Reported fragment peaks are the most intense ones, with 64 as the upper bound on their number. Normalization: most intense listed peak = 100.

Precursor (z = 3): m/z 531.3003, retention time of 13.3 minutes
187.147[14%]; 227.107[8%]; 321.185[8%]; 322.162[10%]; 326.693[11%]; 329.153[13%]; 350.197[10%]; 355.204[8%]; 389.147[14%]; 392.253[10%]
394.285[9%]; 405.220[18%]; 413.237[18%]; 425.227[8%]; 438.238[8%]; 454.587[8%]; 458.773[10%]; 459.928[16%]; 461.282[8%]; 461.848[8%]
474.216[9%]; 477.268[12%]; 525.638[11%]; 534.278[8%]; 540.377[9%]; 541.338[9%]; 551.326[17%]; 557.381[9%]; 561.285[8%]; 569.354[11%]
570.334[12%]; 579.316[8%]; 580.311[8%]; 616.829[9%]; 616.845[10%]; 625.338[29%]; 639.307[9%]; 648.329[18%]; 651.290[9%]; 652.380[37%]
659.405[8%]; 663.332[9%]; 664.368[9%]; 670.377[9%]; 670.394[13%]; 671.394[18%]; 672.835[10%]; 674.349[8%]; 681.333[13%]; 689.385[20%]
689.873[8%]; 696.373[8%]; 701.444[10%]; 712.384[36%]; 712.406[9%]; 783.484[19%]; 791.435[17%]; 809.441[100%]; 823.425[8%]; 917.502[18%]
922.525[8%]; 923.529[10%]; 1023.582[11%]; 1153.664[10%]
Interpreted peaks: 461.282 y4, 712.384 y7 +GGH, 809.441 y8 +P, 405.220 y8++, 922.525 y9 +L, 1023.582 y10 +T, 625.338 y12++ +PE, 689.385 y13++ +K, 459.928 y13+++, 670.377 b6, 783.484 b7 +L, 791.435 y8-H2O, 616.829 y12-NH3++, 551.326 b5-H2O, 652.380 b6-H2O, 326.693 b6-H2O++, 187.147 a2, 525.638 p-NH3+++, 355.204 internal KPE
Top hit: TLKPETLPGGHKGEK, 90%
Mods: none | Chemical formula: C70H118N20O22 | Cleavages seen: 7 of 14 | Order not shown by the fragments: T1-L2, P4-E5, G9-H11, K12-K15

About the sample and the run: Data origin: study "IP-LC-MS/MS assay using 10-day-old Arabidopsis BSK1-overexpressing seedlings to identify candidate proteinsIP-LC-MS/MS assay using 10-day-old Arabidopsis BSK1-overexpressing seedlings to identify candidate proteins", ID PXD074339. Sample from Arabidopsis thaliana. Conditions of this sample: material: seedlings; time: 10 days; extract: anti-GFP immunoprecipitation. The digestion used trypsin. Spectra from timsTOF Pro, fragmentation method CID.